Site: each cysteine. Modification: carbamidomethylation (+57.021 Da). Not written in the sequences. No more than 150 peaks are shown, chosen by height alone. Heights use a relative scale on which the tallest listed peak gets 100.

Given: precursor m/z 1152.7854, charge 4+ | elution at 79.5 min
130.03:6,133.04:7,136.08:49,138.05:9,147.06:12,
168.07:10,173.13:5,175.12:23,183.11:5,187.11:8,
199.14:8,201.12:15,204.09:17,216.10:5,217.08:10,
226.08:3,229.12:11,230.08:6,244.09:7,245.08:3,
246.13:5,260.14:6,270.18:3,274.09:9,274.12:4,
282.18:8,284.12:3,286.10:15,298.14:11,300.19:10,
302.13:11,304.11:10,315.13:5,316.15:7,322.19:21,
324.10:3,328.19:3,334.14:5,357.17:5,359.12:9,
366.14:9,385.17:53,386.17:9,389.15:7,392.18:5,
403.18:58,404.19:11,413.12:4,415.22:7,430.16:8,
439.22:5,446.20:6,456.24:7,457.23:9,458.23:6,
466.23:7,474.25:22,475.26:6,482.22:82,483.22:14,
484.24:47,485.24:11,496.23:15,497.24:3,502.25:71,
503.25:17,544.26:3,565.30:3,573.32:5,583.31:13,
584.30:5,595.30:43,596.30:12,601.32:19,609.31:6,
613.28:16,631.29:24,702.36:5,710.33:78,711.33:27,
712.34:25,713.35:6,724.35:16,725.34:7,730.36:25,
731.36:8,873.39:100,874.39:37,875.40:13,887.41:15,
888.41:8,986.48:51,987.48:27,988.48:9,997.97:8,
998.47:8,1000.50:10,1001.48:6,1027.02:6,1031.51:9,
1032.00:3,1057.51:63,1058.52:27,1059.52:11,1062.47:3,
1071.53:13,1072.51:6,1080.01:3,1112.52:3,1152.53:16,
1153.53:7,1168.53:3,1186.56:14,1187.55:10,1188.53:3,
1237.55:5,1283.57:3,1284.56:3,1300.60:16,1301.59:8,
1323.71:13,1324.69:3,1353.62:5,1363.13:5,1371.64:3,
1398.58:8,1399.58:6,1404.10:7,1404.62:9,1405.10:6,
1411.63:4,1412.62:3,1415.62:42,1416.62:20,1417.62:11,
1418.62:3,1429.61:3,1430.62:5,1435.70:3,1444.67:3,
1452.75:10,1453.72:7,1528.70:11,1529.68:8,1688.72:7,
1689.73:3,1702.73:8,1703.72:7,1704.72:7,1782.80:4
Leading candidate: VSDTVVEPYNATLSIHQLVENTDETYCIDNEALYDICFR with an M+1 precursor 0.60; alternatively VSDTVVEPYN(deam)ATLSIHQLVENTDETYCIDNEALYDICFR 0.10; alternatively VSDTVVEPYNATLSIHQLVEN(deam)TDETYCIDNEALYDICFR 0.10; alternatively VSDTVVEPYNATLSIHQ(deam)LVENTDETYCIDNEALYDICFR 0.05
Protein match: Tubulin beta-3 chain (TUBB3, Q13509); Protein's organism: Homo sapiens
Fragment ions (first sequence):
ion	m/z
y6	873.39
y3	482.22
y5	710.33
b5	502.25
y8	1057.51
b4	403.18
b4-H2O	385.17
y7	986.48
immonium Y	136.08
b5-H2O	484.24
y4	595.30
y11	1415.62
y6 13C	874.39
y8 13C	1058.52
y7 13C	987.48
y5 13C	711.33
b7-H2O	712.34
b7	730.36
y1	175.12
a5	474.25
y2	322.19
y11 13C	1416.62
b6	601.32
b5 13C	503.25
precursor++++	1152.53
y10	1300.60
internal TV	201.12
internal SDT-H2O	286.10
y3 13C	483.22
y9	1186.56
b6-H2O	583.31
y6 13C2	875.40
y4 13C	596.30
y8 13C2	1059.52
b4 13C	404.19
internal VE	229.12
b5-H2O 13C	485.24
b3	302.13
y11 13C2	1417.62
y12	1528.70
internal DTV-H2O	298.14
internal TVV	300.19
internal SDT	304.11
internal DT	217.08
y7 13C2	988.48
b4-H2O 13C	386.17
internal DNE	359.12
internal DNEA	430.16
b2	187.11
b7 13C	731.36
internal VV	199.14
internal TVV-H2O	282.18
internal EN	244.09
immonium C(cam)	133.04
internal DTV	316.15
internal LVEN	456.24
internal CID	389.15
internal DTVV	415.22
internal PYNA	446.20
b7-H2O 13C	713.35
a5 13C	475.26
internal DN	230.08
internal NEA	315.13
internal LYD	392.18
internal TV-H2O	183.11
internal TV-CO	173.13
internal NT	216.10
a7	702.36
a6	573.32
internal YC	324.10
b3-H2O	284.12
y10-NH3	1283.57
internal VVE	328.19
y11 13C3	1418.62
internal EN-H2O	226.08
internal DE	245.08
y10-NH3 13C	1284.56

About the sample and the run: Taxonomy: Homo sapiens. Recorded for this sample: material: ejaculated spermatozoa. Protease used: trypsin. The spectra were recorded with HCD fragmentation.